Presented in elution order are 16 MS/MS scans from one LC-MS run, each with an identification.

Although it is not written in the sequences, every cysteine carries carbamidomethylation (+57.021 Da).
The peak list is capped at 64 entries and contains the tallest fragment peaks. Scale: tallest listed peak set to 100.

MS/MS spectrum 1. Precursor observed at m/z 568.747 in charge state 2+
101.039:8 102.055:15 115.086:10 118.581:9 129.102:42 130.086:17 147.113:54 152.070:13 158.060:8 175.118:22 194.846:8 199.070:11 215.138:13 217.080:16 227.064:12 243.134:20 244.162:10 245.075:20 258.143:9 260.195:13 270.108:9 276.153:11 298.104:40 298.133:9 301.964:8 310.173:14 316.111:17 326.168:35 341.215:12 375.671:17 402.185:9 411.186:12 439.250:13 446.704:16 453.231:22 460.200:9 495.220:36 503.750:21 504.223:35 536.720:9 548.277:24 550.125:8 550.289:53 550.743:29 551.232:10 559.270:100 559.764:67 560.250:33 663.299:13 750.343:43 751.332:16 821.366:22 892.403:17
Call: EDAASDHTYK [99%]
Peak assignments:
  102.055 a1+
  129.102 y1-H2O+
  130.086 y1-NH3+
  147.113 y1+
  217.080 a2+
  227.064 b2-H2O+
  245.075 b2+
  298.104 b3-H2O+
  310.173 y2+
  316.111 b3+
  375.671 y6++
  402.185 y7-H2O++
  411.186 y7++
  446.704 y8++
  495.220 y9-H2O++
  504.223 y9++
  548.277 y4+
  663.299 y5+
  750.343 y6+
  821.366 y7+
  892.403 y8+

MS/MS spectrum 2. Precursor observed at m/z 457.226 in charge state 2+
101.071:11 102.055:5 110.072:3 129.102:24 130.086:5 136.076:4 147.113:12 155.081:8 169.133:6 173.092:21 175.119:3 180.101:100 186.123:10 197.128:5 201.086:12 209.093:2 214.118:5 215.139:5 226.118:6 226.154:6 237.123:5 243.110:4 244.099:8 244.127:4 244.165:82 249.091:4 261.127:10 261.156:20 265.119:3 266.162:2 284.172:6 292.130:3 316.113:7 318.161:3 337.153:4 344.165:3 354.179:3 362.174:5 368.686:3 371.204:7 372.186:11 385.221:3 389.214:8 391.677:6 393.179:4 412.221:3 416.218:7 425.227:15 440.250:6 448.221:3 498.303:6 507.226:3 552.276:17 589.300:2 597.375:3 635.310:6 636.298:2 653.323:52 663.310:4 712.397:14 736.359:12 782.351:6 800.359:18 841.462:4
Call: LM(+15.99)TYQNK [99%]
Peak assignments:
  101.071 immonium Q
  129.102 y1-H2O+
  130.086 y1-NH3+
  136.076 immonium Y
  147.113 y1+
  197.128 b2-CH4SO+
  244.127 y2-NH3+
  261.127 b2+
  261.156 y2+
  318.161 y5-H2O++
  344.165 b3-H2O+
  362.174 b3+
  371.204 y3-H2O+
  372.186 y3-NH3+
  389.214 y3+
  391.677 y6-H2O++
  393.179 int TYQ
  425.227 precursor-CH4SO++
  448.221 precursor-H2O++
  507.226 b4-H2O+
  552.276 y4+
  589.300 b5-CH4SO+
  635.310 y5-H2O+
  636.298 y5-NH3+
  653.323 y5+
  736.359 y6-CH4SO+
  782.351 y6-H2O+
  800.359 y6+

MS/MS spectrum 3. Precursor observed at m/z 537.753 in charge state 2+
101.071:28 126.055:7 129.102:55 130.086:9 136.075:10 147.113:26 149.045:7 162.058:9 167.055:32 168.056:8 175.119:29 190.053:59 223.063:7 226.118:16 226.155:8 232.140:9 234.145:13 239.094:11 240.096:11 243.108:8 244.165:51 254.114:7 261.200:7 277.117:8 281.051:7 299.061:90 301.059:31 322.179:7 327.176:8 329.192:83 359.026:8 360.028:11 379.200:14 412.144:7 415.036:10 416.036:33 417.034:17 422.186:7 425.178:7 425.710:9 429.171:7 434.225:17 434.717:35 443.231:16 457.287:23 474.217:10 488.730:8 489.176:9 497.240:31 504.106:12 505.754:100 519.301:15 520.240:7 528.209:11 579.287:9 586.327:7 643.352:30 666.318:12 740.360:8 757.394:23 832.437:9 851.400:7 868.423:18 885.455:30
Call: (+42.01)-M(+15.99)QNGEKPGR [99%]
Peak assignments:
  101.071 immonium Q
  162.058 a1+
  175.119 y1+
  190.053 b1+
  232.140 y2+
  254.114 b2-CH4SO+
  322.179 y6++
  329.192 y3+
  379.200 y7++
  422.186 b7++
  425.178 b4-CH4SO+
  429.171 int QNGE
  434.225 y8-H2O++
  434.717 y8-NH3++
  443.231 y8++
  457.287 y4+
  489.176 b4+
  505.754 precursor-CH4SO++
  586.327 y5+
  643.352 y6+
  757.394 y7+
  868.423 y8-NH3+
  885.455 y8+

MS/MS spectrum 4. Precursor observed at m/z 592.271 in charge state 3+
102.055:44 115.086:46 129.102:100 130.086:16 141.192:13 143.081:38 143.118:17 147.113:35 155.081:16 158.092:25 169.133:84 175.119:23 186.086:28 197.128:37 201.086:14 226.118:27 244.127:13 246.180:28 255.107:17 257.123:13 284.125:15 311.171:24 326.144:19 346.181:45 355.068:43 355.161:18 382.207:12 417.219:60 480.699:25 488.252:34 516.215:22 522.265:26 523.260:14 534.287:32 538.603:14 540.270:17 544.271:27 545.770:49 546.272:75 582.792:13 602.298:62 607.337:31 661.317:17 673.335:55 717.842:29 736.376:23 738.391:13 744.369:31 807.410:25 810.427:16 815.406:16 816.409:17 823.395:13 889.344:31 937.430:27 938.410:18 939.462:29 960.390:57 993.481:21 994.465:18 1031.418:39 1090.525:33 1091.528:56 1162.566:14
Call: KSGDEEADGAAAANAAGGGR [90%]
Peak assignments:
  102.055 immonium E
  158.092 y1-NH3+
  175.119 y1+
  186.086 int AGG
  257.123 int AAN
  346.181 y4+
  417.219 y5+
  480.699 b10++
  488.252 y6+
  516.215 b11++
  602.298 y7+
  673.335 y8+
  744.369 y9+
  815.406 y10+
  816.409 y10+ isotope
  889.344 b9+
  960.390 b10+
  1031.418 b11+

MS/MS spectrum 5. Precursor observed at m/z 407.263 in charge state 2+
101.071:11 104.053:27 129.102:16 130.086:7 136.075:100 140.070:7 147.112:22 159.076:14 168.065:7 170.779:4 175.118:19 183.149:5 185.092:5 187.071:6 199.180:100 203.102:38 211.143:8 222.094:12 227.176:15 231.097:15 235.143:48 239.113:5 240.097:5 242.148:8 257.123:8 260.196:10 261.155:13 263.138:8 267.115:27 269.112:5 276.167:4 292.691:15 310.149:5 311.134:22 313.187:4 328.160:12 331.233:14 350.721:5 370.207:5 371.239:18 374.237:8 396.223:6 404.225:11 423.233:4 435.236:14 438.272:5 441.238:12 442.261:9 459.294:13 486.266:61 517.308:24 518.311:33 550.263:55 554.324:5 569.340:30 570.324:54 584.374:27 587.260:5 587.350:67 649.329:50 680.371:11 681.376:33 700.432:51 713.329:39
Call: IIQQALK [99%]
Peak assignments:
  101.071 immonium Q
  129.102 y1-H2O+
  130.086 y1-NH3+
  147.112 y1+
  199.180 a2+
  227.176 b2+
  260.196 y2+
  313.187 int QAL
  328.160 int QQA
  331.233 y3+
  350.721 y6++
  370.207 int IQQ
  442.261 y4-NH3+
  459.294 y4+
  554.324 b5+
  570.324 y5-NH3+
  587.350 y5+
  700.432 y6+

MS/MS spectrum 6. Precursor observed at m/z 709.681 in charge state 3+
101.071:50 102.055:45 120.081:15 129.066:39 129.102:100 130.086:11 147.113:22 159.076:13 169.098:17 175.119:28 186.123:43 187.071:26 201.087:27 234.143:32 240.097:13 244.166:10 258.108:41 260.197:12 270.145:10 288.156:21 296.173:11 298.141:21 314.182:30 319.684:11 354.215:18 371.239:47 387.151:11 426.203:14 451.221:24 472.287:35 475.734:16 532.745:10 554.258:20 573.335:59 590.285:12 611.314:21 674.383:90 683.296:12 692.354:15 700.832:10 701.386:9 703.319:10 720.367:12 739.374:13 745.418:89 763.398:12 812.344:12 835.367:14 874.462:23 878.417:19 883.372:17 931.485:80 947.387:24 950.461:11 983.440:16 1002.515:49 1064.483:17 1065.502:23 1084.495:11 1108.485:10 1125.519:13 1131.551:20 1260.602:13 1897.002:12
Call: GKQPAEQQEEAGEATTTPVR [99%]
Peak assignments:
  101.071 immonium Q
  102.055 immonium E
  129.066 int AG
  159.076 int GE-CO
  169.098 b2-NH3+
  175.119 y1+
  186.123 b2+
  187.071 int GE
  201.087 int AE
  240.097 int EQ-H2O
  258.108 int EQ
  296.173 b3-H2O+
  298.141 int PAE
  314.182 b3+
  354.215 y3-NH3+
  371.239 y3+
  387.151 int QEE
  472.287 y4+
  554.258 b10-H2O++
  573.335 y5+
  611.314 b6+
  674.383 y6+
  683.296 b13-NH3++
  739.374 b7+
  745.418 y7+
  874.462 y8+
  931.485 y9+
  1002.515 y10+
  1108.485 b10-NH3+
  1125.519 b10+
  1131.551 y11+
  1260.602 y12+

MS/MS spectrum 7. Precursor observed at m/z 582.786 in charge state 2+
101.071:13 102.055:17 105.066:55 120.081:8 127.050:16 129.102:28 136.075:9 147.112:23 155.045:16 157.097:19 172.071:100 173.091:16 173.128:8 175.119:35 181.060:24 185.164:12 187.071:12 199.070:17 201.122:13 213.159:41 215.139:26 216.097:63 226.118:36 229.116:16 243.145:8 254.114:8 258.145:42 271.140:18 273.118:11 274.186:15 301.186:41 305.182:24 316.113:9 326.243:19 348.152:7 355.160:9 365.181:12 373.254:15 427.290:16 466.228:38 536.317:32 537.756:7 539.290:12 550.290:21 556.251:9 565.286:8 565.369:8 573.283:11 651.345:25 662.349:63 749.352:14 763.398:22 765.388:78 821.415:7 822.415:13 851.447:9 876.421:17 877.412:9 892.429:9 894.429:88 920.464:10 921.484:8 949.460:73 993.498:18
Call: GNVENDYVVR [99%]
Peak assignments:
  102.055 immonium E
  136.075 immonium Y
  155.045 b2-NH3+
  172.071 b2+
  175.119 y1+
  243.145 a3+
  254.114 b3-NH3+
  271.140 b3+
  274.186 y2+
  373.254 y3+
  536.317 y4+
  651.345 y5+
  765.388 y6+
  876.421 y7-H2O+
  894.429 y7+
  993.498 y8+

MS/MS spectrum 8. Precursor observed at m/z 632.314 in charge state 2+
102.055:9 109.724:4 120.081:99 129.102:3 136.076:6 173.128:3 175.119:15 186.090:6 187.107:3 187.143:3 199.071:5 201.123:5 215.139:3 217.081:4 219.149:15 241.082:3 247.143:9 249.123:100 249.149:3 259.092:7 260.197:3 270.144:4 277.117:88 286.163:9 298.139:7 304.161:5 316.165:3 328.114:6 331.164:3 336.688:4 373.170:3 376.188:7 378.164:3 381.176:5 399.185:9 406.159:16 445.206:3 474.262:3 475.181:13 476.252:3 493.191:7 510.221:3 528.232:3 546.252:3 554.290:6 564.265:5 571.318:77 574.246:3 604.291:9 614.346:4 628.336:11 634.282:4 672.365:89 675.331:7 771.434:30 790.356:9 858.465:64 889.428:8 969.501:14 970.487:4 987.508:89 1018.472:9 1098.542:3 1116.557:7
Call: FEESVTPAVER [99%]
Peak assignments:
  102.055 immonium E
  120.081 immonium F
  173.128 int VT-CO
  175.119 y1+
  187.107 int SV
  199.071 int ES-H2O
  201.123 int VT
  217.081 int ES
  241.082 int EE-H2O
  249.123 a2+
  259.092 int EE
  270.144 int TPA
  277.117 b2+
  286.163 y5++
  304.161 y2+
  336.688 y6++
  378.164 a3+
  406.159 b3+
  474.262 y4+
  475.181 b4-H2O+
  493.191 b4+
  554.290 y5-NH3+
  571.318 y5+
  574.246 b5-H2O+
  672.365 y6+
  771.434 y7+
  790.356 b7+
  858.465 y8+
  969.501 y9-H2O+
  970.487 y9-NH3+
  987.508 y9+
  1098.542 y10-H2O+
  1116.557 y10+

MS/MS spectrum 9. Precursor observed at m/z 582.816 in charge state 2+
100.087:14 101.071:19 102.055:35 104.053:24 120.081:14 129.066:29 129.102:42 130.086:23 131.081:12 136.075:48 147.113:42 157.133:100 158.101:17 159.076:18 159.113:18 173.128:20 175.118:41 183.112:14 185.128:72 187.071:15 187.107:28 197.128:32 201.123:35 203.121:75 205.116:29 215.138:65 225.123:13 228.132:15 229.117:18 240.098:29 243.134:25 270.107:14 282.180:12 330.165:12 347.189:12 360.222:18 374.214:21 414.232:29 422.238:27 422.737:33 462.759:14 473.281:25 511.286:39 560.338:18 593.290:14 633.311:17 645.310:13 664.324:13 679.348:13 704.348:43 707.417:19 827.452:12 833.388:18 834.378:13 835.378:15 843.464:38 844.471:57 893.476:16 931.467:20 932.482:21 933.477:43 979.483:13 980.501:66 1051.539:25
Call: IASGEFTVAAAK [99%]
Peak assignments:
  102.055 immonium E
  120.081 immonium F
  129.102 y1-H2O+
  130.086 y1-NH3+
  147.113 y1+
  157.133 a2+
  185.128 b2+
  201.123 y2-NH3+
  360.222 y4+
  560.338 y6+
  893.476 y9+
  980.501 y10+
  1051.539 y11+

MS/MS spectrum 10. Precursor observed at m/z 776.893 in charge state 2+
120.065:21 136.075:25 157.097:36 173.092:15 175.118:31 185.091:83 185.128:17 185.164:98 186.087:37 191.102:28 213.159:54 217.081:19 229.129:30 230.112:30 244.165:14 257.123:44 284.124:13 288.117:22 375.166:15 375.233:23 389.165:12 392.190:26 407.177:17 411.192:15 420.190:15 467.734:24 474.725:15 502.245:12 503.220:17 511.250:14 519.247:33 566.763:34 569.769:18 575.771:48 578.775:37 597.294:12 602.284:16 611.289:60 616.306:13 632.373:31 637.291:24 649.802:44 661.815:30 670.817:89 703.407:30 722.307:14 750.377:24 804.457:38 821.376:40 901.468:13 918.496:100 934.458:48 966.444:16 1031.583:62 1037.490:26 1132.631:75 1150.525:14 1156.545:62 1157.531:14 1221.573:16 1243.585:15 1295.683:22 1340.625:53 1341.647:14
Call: VLPSPSESHVISEAT [99%]
Peak assignments:
  120.065 y1+
  173.092 y2-H2O+
  185.164 a2+
  191.102 y2+
  213.159 b2+
  288.117 int SEA
  389.165 y4-H2O+
  407.177 y4+
  467.734 b9++
  502.245 y5-H2O+
  569.769 y11-H2O++
  578.775 y11++
  637.291 int PSESHV
  661.815 y13-H2O++
  670.817 y13++
  934.458 b9+
  1156.545 y11+
  1243.585 y12+
  1340.625 y13+
Likely interfering peptide: AGGAYTLNTASAVTVR, 2+, precursor 776.41. Ions: y1+ 175.118, b3+ 186.087, b4+ 257.123, y3+ 375.233, b5+ 420.190, y6+ 632.373, y7+ 703.407, y8+ 804.457, y9+ 918.496, y10+ 1031.583, y11+ 1132.631, y12+ 1295.683

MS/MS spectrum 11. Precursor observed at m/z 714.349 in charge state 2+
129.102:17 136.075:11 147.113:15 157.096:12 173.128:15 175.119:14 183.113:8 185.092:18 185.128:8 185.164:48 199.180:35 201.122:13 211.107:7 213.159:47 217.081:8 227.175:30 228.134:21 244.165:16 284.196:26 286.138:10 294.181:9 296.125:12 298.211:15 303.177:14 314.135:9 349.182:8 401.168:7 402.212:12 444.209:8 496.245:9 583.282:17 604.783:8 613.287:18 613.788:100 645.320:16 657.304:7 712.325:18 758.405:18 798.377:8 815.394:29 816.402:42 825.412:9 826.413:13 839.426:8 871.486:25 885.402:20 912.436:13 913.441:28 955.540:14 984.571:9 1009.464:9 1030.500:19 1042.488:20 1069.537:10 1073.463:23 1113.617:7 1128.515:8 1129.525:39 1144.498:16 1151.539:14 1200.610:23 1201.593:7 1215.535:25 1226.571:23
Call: VLAAGMSM(+15.99)EEVFK [99%]
Peak assignments:
  129.102 y1-H2O+
  147.113 y1+
  185.164 a2+
  213.159 b2+
  284.196 b3+
  294.181 y2+
  885.402 y7+
  1009.464 y9-CH4SO+
  1073.463 y9+
  1144.498 y10+
  1151.539 y11-CH4SO+
  1215.535 y11+

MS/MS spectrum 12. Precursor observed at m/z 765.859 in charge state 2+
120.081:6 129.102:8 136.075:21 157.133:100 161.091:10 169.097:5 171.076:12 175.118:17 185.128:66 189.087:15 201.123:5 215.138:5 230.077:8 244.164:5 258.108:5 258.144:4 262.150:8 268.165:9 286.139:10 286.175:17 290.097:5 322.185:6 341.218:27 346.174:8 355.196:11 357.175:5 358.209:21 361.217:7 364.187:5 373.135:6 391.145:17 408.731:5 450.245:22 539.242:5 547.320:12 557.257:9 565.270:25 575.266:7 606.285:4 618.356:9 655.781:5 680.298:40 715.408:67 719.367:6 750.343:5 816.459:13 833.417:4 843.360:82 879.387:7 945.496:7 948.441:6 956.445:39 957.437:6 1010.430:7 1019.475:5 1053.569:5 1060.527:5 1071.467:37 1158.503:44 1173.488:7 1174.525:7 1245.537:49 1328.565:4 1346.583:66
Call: AITSSDLYDDQFR [99%]
Peak assignments:
  120.081 immonium F
  136.075 immonium Y
  157.133 a2+
  161.091 int TS-CO
  171.076 int TS-H2O
  175.118 y1+
  185.128 b2+
  189.087 int TS
  215.138 int IT
  268.165 b3-H2O+
  286.175 b3+
  290.097 int SSD
  322.185 y2+
  355.196 b4-H2O+
  391.145 int TSSD
  450.245 y3+
  557.257 b6-H2O+
  565.270 y4+
  575.266 b6+
  680.298 y5+
  843.360 y6+
  956.445 y7+
  1071.467 y8+
  1158.503 y9+
  1245.537 y10+
  1328.565 y11-H2O+
  1346.583 y11+

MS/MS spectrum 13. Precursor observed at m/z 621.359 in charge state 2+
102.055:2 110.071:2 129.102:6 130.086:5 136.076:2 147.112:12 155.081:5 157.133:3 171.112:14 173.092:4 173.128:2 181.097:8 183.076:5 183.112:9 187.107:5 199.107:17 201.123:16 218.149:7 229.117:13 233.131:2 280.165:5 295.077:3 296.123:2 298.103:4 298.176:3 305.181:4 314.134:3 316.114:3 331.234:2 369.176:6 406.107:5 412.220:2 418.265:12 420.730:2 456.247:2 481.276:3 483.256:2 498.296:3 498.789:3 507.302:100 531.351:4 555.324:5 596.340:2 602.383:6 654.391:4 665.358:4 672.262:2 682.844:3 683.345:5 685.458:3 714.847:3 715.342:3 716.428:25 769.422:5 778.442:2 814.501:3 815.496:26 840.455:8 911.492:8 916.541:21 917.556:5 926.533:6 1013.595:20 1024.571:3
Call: LDPTVNALSIAK [99%]
Peak assignments:
  129.102 y1-H2O+
  130.086 y1-NH3+
  147.112 y1+
  171.112 int PT-CO
  181.097 int PT-H2O
  199.107 int PT
  201.123 a2+
  218.149 y2+
  229.117 b2+
  296.123 int DPT-H2O
  298.176 a3+
  314.134 int DPT
  331.234 y3+
  412.220 int PTVN
  418.265 y4+
  483.256 int PTVNA
  498.296 y10-H2O++
  498.789 y10-NH3++
  507.302 y10++
  531.351 y5+
  596.340 int PTVNAL
  602.383 y6+
  716.428 y7+
  815.496 y8+
  916.541 y9+
  1013.595 y10+
  1024.571 b10+
Likely interfering peptide: EADVQM(+15.99)M(+15.99)LAADVHLGTK, 3+, precursor 620.97. Ions: y3+ 305.181, b3+ 316.114, y5+ 555.324, y6+ 654.391, y7+ 769.422, y8+ 840.455, y9+ 911.492

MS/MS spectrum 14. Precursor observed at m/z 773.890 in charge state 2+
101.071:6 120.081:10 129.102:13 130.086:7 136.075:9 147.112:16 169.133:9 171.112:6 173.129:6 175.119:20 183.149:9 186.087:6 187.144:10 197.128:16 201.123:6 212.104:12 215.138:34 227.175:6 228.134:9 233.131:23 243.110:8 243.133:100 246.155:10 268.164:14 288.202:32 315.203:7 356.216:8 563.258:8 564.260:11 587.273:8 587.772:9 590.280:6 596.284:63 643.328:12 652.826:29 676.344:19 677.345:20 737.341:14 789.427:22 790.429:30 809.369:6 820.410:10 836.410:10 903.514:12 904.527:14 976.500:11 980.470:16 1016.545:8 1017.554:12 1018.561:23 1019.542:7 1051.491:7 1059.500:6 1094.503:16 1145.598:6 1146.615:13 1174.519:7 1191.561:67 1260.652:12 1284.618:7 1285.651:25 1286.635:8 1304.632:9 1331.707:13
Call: IELPNGSVFQDAEK [99%]
Peak assignments:
  101.071 immonium Q
  120.081 immonium F
  129.102 y1-H2O+
  130.086 y1-NH3+
  147.112 y1+
  212.104 int PN
  215.138 a2+
  243.133 b2+
  356.216 b3+
  587.273 y11-H2O++
  587.772 y11-NH3++
  590.280 y5+
  596.284 y11++
  652.826 y12++
  737.341 y6+
  836.410 y7+
  980.470 y9+
  1094.503 y10+
  1174.519 y11-NH3+
  1191.561 y11+
  1286.635 y12-H2O+
  1304.632 y12+

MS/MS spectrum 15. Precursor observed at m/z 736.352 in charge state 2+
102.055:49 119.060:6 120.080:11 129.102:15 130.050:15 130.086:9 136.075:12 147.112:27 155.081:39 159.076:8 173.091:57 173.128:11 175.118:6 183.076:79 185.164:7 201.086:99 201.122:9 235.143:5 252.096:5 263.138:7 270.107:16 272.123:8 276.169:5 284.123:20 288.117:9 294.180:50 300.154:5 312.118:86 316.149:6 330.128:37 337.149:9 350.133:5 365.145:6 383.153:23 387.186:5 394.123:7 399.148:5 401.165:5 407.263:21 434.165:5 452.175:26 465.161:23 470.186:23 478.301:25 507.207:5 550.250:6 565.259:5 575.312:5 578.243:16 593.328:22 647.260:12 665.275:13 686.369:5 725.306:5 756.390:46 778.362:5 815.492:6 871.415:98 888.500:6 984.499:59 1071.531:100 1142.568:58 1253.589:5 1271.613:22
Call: EAEASLDYDAIFK [99%]
Peak assignments:
  102.055 a1+
  120.080 immonium F
  129.102 y1-H2O+
  130.086 y1-NH3+
  136.075 immonium Y
  147.112 y1+
  159.076 int AS
  173.091 a2+
  173.128 int SL-CO
  183.076 b2-H2O+
  201.086 b2+
  201.122 int SL
  270.107 int EAS-H2O
  272.123 int AEA
  276.169 y2-H2O+
  288.117 int EAS
  294.180 y2+
  300.154 int DAI
  312.118 b3-H2O+
  316.149 int SLD
  330.128 b3+
  350.133 int YDA
  383.153 b4-H2O+
  387.186 int ASLD
  394.123 int DYD
  401.165 b4+
  407.263 y3+
  465.161 int DYDA
  470.186 b5-H2O+
  478.301 y4+
  507.207 int LDYD
  575.312 y5-H2O+
  593.328 y5+
  756.390 y6+
  871.415 y7+
  984.499 y8+
  1071.531 y9+
  1142.568 y10+
  1253.589 y11-H2O+
  1271.613 y11+

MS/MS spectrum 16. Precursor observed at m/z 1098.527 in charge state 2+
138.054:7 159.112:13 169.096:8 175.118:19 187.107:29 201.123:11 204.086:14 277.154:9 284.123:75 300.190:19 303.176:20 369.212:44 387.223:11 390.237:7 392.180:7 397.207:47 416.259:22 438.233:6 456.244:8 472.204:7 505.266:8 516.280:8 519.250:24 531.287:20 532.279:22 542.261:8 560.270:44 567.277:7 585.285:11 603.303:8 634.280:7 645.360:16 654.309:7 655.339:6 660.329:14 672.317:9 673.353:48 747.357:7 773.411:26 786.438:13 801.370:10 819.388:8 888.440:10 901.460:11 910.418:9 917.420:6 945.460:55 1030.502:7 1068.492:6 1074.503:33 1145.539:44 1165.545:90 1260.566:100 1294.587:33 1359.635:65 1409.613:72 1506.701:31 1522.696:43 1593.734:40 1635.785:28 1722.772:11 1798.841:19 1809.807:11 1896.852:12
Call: SVISSESFVDAEGDLEDLQR [90%]
Peak assignments:
  159.112 a2+
  169.096 b2-H2O+
  175.118 y1+
  187.107 b2+
  201.123 int IS
  300.190 b3+
  303.176 y2+
  369.212 b4-H2O+
  387.223 b4+
  416.259 y3+
  456.244 b5-H2O+
  531.287 y4+
  585.285 b6-H2O+
  603.303 b6+
  660.329 y5+
  672.317 b7-H2O+
  773.411 y6+
  819.388 b8-H2O+
  888.440 y7+
  945.460 y8+
  1074.503 y9+
  1145.539 y10+
  1260.566 y11+
  1359.635 y12+
  1506.701 y13+
  1593.734 y14+
  1722.772 y15+
  1809.807 y16+
  1896.852 y17+

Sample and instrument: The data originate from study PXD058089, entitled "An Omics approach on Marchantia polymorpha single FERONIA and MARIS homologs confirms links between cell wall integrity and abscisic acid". The material is from Marchantia polymorpha. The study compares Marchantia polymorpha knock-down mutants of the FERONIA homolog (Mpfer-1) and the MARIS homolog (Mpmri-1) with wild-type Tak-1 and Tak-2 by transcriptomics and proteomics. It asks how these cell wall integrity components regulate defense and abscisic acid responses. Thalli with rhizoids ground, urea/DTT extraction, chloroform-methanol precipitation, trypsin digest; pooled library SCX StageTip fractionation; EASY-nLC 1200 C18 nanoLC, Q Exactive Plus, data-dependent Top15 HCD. Recorded for this sample: run type: fraction series; material: thallus with rhizoids; pooled conditions: Tak-1, Tak-2, Mpfer-1, Mpmri-1; extract: strong cation exchange fractionation; fraction: SCX fraction 5. Digest: trypsin. Mass spectrometer Q Exactive Plus, fragmentation HCD.